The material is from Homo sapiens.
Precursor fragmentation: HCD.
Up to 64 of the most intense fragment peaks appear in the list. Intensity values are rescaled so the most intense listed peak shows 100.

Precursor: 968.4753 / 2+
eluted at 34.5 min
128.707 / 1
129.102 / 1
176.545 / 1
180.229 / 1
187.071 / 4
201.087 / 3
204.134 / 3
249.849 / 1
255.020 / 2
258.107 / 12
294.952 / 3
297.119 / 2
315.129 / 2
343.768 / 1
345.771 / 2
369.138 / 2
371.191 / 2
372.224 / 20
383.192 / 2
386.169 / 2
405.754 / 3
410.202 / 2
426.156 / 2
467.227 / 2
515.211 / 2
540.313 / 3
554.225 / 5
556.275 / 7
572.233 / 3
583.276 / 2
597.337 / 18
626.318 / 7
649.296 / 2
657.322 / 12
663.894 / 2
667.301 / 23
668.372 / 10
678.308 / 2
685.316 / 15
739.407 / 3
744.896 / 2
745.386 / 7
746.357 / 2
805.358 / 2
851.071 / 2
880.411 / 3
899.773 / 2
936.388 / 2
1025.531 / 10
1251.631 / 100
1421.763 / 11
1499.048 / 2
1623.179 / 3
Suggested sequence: GAGEAEGLPEGTQAAGPAPAGK
How sure: 99%
Runners-up: none in contention
Mods: none | Precursor mass error: +1.4 ppm | Explained intensity: 76% | Bond coverage: 12 of 21 | Source protein: Proline and serine-rich protein 2 (PROSER2, Q86WR7) | Protein positions: 116-137 | Taxon: Homo sapiens | Residues the ladder does not order: G1-E4, P9-E10, G11-Q13, P17-A18, P19-A20, G21-K22
Peak identities: 1251.631 -> y14 | 667.301 -> b8-18 | 372.224 -> y4 | 597.337 -> y7 | 685.316 -> b8 | 258.107 -> internal AGE | 657.322 -> a8 | 1025.531 -> y12 | 668.372 -> y8 | 626.318 -> y14^2+ | 554.225 -> b7-18 | 187.071 -> internal GE | 572.233 -> b7 | 540.313 -> y6 | 204.134 -> y2 | 739.407 -> y9 | 201.087 -> internal EA | 297.119 -> b4-18 | 386.169 -> b5 | 371.191 -> internal AEGL | 515.211 -> b6 | 315.129 -> b4 | 129.102 -> y1-18